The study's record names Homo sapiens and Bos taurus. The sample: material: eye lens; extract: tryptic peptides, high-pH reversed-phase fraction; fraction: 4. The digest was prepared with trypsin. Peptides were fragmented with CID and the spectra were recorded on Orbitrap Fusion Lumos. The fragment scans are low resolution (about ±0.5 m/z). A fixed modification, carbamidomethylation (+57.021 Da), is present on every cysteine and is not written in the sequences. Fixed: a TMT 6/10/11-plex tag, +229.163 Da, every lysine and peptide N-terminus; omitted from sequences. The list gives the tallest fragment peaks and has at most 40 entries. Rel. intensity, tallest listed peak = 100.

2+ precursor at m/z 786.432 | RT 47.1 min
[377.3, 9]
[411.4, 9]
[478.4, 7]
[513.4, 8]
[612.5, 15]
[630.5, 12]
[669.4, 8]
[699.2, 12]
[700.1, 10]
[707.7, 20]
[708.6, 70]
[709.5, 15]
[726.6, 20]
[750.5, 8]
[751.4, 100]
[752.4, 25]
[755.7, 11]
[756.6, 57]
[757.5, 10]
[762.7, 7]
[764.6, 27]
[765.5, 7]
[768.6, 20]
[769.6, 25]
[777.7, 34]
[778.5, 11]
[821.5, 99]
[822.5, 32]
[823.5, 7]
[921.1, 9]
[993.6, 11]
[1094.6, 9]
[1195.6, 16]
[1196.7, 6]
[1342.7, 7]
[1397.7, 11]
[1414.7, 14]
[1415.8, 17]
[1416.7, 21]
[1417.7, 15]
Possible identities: {"FTTGDAMSKR": "99%"}
Theoretical neutral mass: 1570.8543 Da
Matched intensity: 41%
Bond coverage: 6 of 9
Neutral mass: 1570.849 Da
Fragment assignments: 751.4: b5 | 821.5: y5 | 777.7: prec-H2O++ | 752.4: b5 iso1 | 1195.6: y9 | 993.6: y7 | 1397.7: b9 | 377.3: b1 | 1094.6: y8 | 411.4: y5++ | 750.5: y4 | 478.4: b2 | 1196.7: y9 iso1